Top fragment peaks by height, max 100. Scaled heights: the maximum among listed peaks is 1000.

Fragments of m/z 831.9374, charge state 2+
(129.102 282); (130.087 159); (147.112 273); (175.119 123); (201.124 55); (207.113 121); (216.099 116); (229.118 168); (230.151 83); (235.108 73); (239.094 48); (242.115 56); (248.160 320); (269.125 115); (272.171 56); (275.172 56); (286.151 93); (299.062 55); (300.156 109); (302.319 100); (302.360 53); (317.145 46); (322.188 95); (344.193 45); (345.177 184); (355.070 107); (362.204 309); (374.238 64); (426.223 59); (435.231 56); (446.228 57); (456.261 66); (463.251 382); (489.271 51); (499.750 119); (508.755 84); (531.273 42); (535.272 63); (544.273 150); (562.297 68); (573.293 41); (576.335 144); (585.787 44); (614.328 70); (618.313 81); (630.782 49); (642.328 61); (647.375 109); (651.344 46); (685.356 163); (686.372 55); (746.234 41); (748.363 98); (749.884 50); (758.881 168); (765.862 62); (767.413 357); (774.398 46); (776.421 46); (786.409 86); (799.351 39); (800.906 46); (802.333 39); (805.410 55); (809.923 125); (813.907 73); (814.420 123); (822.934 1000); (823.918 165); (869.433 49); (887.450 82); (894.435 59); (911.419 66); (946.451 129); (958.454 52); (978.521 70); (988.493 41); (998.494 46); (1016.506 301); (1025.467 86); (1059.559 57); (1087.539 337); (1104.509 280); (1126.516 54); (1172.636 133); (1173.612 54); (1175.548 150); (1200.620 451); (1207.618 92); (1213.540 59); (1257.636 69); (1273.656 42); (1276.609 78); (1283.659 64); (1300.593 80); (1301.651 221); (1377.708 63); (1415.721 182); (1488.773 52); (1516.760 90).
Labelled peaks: 129.102 (y1-H2O), 130.087 (y1-NH3), 147.112 (y1), 216.099 (int. TN), 230.151 (y2-H2O), 248.160 (y2), 269.125 (b2-NH3), 286.151 (b2), 317.145 (int. TNT), 344.193 (y3-H2O), 345.177 (y3-NH3), 362.204 (y3), 435.231 (b9-H2O++), 446.228 (y4-NH3), 456.261 (b4), 463.251 (y4), 499.750 (b10-H2O++), 508.755 (b10++), 535.272 (b11-H2O++), 544.273 (b11++), 576.335 (y5), 614.328 (b6), 642.328 (b13-H2O++), 647.375 (y6), 651.344 (b13++), 685.356 (b7), 749.884 (b15-H2O++), 758.881 (b15++), 767.413 (y15++), 776.421 (y7), 786.409 (b8), 822.934 (parent-H2O++), 869.433 (b9-H2O), 887.450 (b9), 978.521 (y9), 998.494 (b10-H2O), 1016.506 (b10), 1087.539 (b11), 1200.620 (b12), 1207.618 (y12), 1283.659 (b13-H2O), 1301.651 (b13), 1377.708 (y14), 1415.721 (b14), 1488.773 (a15), 1516.760 (b15)
Top candidate: ERAVSAATTEALTNTK
Probability correct: 98%
Could also be: none found
Mods: none
Formula: C68H119N21O27
Calculated monoisotopic mass: 1661.8584 Da
Precursor mass error: +1.1 ppm
Intensity explained: 64%
Backbone bonds with an ion: 13 of 15
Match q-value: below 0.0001
Precursor neutral mass: 1661.860 Da
Probably mixed in: SFESSTNYADQTASR (2+), giving 175.119 (y1), 235.108 (b2), 562.297 (y5), 748.363 (y7), 911.419 (y8), 1025.467 (y9), 1126.516 (y10), 1213.540 (y11)

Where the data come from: Source organism: Giardia duodenalis assemblage B. Recorded for this sample: strain: WBC6; material: trophozoites; genotype: wild type (untransfected); medium: modified TYI-S-33. Peptides were produced with trypsin as the protease. Fragmentation: HCD; instrument: Q Exactive HF.